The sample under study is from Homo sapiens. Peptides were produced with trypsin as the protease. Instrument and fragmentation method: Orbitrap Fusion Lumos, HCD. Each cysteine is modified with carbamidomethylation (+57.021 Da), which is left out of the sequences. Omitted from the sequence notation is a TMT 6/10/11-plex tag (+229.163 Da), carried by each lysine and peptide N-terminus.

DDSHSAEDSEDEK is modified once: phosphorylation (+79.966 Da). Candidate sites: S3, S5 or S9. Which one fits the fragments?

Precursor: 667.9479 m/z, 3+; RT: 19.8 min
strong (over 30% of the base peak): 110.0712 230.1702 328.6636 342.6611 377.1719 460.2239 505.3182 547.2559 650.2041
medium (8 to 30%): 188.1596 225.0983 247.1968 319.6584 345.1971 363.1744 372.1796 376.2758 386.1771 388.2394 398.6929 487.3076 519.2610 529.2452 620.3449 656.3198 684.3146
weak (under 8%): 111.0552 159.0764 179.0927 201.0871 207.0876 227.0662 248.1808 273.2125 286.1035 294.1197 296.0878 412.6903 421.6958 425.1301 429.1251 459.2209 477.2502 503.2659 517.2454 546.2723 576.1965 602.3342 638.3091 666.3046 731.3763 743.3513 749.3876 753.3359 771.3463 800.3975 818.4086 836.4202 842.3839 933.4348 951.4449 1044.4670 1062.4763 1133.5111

The residue carrying it is S9: DDSHSAEDS[Phospho]EDEK. Evidence: b5++ at 386.1771, b6++ at 421.6958 and b5 at 771.3463. Fits S9. Does not fit S5. The ion evidence from b4++ at 342.6611, b5++ at 386.1771 and b3 at 547.2559 matches a modified S9 and not a modification on S3.

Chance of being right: 0.98
Interpreted peaks: immonium H (110.0712), b2 (460.2239), b3 (547.2559), tag ion (230.1702), b5-H2O++ (377.1719), y2 (505.3182), b4++ (342.6611), y1 (376.2758), a3 (519.2610), b5++ (386.1771), y3 (620.3449), a4 (656.3198), b3-H2O (529.2452), b1 (345.1971), b4 (684.3146), internal SH (225.0983), y2-H2O (487.3076), y6-H3PO4 (933.4348), b6-H2O++ (412.6903), y5-H3PO4 (818.4086), internal SA (159.0764), y4 (749.3876), y4-H2O (731.3763), b5 (771.3463), b6++ (421.6958), a5 (743.3513), b5-H2O (753.3359), y7-H3PO4 (1062.4763), internal SH-H2O (207.0876), internal AE (201.0871), y3-H2O (602.3342), b4-H2O (666.3046), y8-H3PO4 (1133.5111), b6 (842.3839)